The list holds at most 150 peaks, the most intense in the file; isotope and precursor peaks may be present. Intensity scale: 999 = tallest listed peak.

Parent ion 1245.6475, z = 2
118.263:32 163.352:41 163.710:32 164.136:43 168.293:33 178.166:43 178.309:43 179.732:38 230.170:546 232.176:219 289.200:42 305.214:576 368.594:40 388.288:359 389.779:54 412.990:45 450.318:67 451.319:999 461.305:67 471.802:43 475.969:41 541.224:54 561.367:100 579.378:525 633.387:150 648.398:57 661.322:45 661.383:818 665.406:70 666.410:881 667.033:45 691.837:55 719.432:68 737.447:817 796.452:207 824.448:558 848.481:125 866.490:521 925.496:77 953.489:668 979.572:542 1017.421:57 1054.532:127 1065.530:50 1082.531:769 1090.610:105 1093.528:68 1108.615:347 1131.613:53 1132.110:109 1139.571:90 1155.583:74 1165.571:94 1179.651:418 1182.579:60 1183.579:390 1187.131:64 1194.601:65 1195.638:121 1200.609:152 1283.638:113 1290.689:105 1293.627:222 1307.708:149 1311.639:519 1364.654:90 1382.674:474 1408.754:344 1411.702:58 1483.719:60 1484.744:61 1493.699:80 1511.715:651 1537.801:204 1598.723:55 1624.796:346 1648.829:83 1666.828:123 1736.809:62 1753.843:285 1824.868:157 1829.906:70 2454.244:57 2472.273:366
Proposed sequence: (tmtpro)-QK(succ)YEETQAELEASQK(tmtpro)
Confidence in the match: probable, 90%
Molecular formula: C95[13C]14H174N22[15N]4O39
Calculated mass: 2489.2783 Da
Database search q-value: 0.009
Species: Mus musculus
Order not shown by the fragments: Q1-K2
Assignments:
451.319 y1
579.378 y2
666.410 y3
737.447 y4
866.490 y5
979.572 y6
1108.615 y7
1179.651 y8
1307.708 y9
1408.754 y10
1537.801 y11
1829.906 y13
661.383 b2
824.448 b3
953.489 b4
1082.531 b5
1183.579 b6
1311.639 b7
1382.674 b8
691.837 b8++
1511.715 b9
1624.796 b10
1753.843 b11
1824.868 b12
561.367 y2-H2O
648.398 y3-H2O
719.432 y4-H2O
848.481 y5-H2O
1090.610 y7-H2O
1290.689 y9-NH3
1648.829 y12-H2O
1165.571 b6-H2O
1293.627 b7-H2O
1364.654 b8-H2O
1493.699 b9-H2O
1736.809 b11-NH3
633.387 a2
796.452 a3
925.496 a4
1054.532 a5
1155.583 a6
1283.638 a7
1483.719 a9
305.214 tag ion

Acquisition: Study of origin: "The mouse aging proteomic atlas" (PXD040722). The sample originates from Mus musculus. Sample conditions: strain: C57BL/6J; genotype: wild type; mixed in run: ages 6, 15, 24 and 30 months. Digestion of the proteins employed trypsin. The data come from Orbitrap Fusion Lumos.